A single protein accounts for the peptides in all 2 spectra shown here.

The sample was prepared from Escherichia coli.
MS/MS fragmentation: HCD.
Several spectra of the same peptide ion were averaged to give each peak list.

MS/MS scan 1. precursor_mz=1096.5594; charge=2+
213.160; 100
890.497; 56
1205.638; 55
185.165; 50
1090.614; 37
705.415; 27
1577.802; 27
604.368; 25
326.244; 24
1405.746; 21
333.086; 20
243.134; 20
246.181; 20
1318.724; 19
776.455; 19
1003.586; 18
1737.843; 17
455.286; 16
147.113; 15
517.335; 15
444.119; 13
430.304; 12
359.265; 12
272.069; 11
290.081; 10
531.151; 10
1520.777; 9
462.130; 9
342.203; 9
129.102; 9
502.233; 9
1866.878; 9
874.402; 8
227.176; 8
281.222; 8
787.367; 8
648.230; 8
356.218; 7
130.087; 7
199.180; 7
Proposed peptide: VLIEC[Carbamidomethyl]GDSLDSINATSSAIVK, confident, 99%
What each peak is: 129.102: y1-H2O, 130.087: y1-NH3, 147.113: y1, 185.165: a2, 199.180: LI-CO internal, 213.160: b2, 227.176: LI internal, 243.134: IE internal, 246.181: y2, 272.069: EC[Carbamidomethyl]-H2O internal, 290.081: EC[Carbamidomethyl] internal, 326.244: b3, 333.086: C[Carbamidomethyl]GD internal, 356.218: LIE internal, 359.265: y3, 430.304: y4, 455.286: b4, 462.130: EC[Carbamidomethyl]GD internal, 517.335: y5, 604.368: y6, 705.415: y7, 776.455: y8, 787.367: b7, 874.402: b8, 890.497: y9, 1003.586: y10, 1090.614: y11, 1205.638: y12, 1318.724: y13, 1405.746: y14, 1520.777: y15, 1577.802: y16, 1737.843: y17, 1866.878: y18

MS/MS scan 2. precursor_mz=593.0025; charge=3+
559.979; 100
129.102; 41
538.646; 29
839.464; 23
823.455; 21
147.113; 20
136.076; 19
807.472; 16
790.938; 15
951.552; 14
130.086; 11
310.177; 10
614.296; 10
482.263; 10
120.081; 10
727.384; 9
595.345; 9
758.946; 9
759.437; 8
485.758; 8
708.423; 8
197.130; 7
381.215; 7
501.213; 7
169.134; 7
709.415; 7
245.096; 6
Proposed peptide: VPM[Oxidation]QQLLKDLLTAYK, confident, 99%
What each peak is: 129.102: y1-H2O, 130.086: y1-NH3, 136.076: Y immonium, 147.113: y1, 169.134: a2, 197.130: b2, 245.096: PM[Oxidation] internal, 310.177: y2, 381.215: y3, 482.263: y4, 501.213: PM[Oxidation]QQ internal, 559.979: y14^3, 595.345: y5, 614.296: PM[Oxidation]QQL internal, 708.423: y6, 709.415: y6 iso1, 727.384: PM[Oxidation]QQLL internal, 758.946: y13-CH4SO^2, 759.437: y13-CH4SO^2 iso1, 790.938: y13^2, 807.472: y14-CH4SO^2, 823.455: y7, 839.464: y14^2, 951.552: y8

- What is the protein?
  Ribonucleoside-diphosphate reductase 1 subunit alpha (nrdA, P00452).

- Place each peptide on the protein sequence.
  VLIECGDSLDSINATSSAIVK (226-246), VPMQQLLKDLLTAYK (709-723).

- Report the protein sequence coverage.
  36/761 residues (5%).